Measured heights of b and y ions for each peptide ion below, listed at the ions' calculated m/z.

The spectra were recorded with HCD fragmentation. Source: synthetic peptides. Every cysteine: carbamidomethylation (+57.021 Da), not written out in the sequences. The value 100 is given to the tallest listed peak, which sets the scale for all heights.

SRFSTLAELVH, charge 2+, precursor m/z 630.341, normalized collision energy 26
• 156.077 → 92 [y1+],
• 255.145 → 17 [y2+],
• 892.452 → 25 [b8+],
• 1005.536 → 33 [b9+],
• 1104.605 → 100 [b10+]

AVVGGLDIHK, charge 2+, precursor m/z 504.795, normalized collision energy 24
• 147.113 → 5 [y1+],
• 171.113 → 49 [b2+],
• 270.181 → 13 [b3+],
• 284.172 → 5 [y2+],
• 327.203 → 4 [b4+],
• 341.698 → 1 [y6++],
• 370.208 → 5 [y7++],
• 384.224 → 1 [b5+],
• 397.256 → 4 [y3+],
• 419.743 → 100 [y8++],
• 469.277 → 8 [y9++],
• 512.283 → 4 [y4+],
• 612.335 → 2 [b7+],
• 625.367 → 2 [y5+],
• 682.388 → 11 [y6+],
• 739.410 → 51 [y7+],
• 838.478 → 51 [y8+],
• 862.478 → 3 [b9+]

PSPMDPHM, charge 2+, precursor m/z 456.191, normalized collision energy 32
• 150.058 → 3 [y1+],
• 185.092 → 28 [b2+],
• 287.117 → 40 [y2+],
• 364.149 → 16 [y6++],
• 384.170 → 100 [y3+],
• 499.197 → 7 [y4+],
• 528.212 → 9 [b5+],
• 630.237 → 10 [y5+],
• 727.290 → 26 [y6+],
• 814.322 → 10 [y7+]

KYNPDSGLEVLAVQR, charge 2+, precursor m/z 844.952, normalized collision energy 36
• 175.119 → 20 [y1+],
• 292.166 → 9 [b2+],
• 303.178 → 8 [y2+],
• 402.246 → 8 [y3+],
• 406.208 → 17 [b3+],
• 473.283 → 13 [y4+],
• 586.367 → 21 [y5+],
• 618.288 → 4 [b5+],
• 685.436 → 23 [y6+],
• 814.478 → 21 [y7+],
• 927.562 → 8 [y8+],
• 984.584 → 21 [y9+],
• 1071.616 → 57 [y10+],
• 1103.537 → 3 [b10+],
• 1186.643 → 19 [y11+],
• 1283.695 → 100 [y12+],
• 1397.738 → 23 [y13+],
• 1560.802 → 13 [y14+]